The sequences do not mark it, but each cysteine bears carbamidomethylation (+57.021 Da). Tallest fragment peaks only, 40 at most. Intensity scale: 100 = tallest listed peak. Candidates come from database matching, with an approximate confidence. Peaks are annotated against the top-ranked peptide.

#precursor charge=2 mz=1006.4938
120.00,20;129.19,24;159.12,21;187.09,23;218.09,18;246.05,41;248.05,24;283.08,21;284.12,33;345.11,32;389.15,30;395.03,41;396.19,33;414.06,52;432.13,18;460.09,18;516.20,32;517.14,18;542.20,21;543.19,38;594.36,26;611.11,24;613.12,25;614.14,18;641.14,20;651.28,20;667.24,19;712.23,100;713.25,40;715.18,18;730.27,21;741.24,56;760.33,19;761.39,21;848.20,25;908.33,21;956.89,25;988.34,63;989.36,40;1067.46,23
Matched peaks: 284.12 is y2 +HK; 516.20 is y4 +TM; 712.23 is y6 +PV; 1067.46 is y10; 741.24 is y13^2 +WNN; 246.05 is b2 +NM; 345.11 is b3 +V; 432.13 is b4 +S; 414.06 is b4-H2O; 218.09 is a2; 159.12 is imm. W; 713.25 is y6 iso1
Likeliest peptide: NMVSVWNNGQGIPVTMHK
ID confidence: 0.90
Next best: none
Modified residues: none; Formula: C87H138N26O25S2; Theoretical neutral mass: 2010.9768 Da; Precursor mass error: -1.9 ppm; Matched intensity: 39%; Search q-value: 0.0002; Source protein: DNA topoisomerase 2 (Top2, P15348); Location: 95-112; Taxon: Drosophila melanogaster; Order not fixed by the main ion series: N1-M2, W6-N8, G9-I12, P13-V14, T15-M16, H17-K18

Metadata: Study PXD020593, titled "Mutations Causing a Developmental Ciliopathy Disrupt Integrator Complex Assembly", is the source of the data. The study's record names Drosophila melanogaster and Homo sapiens. The study identifies INTS13 germline variants in families with an oral-facial-digital ciliopathy and tests how they affect Integrator complex assembly. These runs are affinity pull-downs from nuclear extracts of S2 cells expressing tagged wild-type INTS13, the two patient-derived INTS13 variants, or INTS15, compared with control pull-downs, to identify co-purifying Integrator subunits. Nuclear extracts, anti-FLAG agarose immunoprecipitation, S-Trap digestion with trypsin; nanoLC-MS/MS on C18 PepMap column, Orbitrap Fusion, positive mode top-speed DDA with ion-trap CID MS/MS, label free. Conditions of this sample: strain: S2. The peptides come from proteins digested with trypsin. Spectra from Orbitrap Fusion. Fragment tolerance: 0.5 m/z.